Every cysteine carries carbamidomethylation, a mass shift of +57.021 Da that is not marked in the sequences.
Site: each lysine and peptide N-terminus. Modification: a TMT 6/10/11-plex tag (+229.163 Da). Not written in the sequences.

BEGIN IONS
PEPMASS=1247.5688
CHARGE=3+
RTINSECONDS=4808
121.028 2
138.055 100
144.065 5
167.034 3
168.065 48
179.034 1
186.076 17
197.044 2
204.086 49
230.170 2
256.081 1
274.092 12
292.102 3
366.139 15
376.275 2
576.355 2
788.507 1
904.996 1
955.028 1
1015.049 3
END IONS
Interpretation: unassigned
Precursor neutral mass: 3739.685 Da

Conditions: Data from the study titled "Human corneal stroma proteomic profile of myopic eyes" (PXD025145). The sample was sourced from Homo sapiens. The sample: run type: fraction series; material: corneal stroma tissue (surgical lenticule); clinical group: myopia; tmt channels: low myopia (3 pools) and high myopia (3 pools); fraction: fraction 8. Digest: trypsin. The fragmentation method was HCD, and the measurements were made on Q Exactive.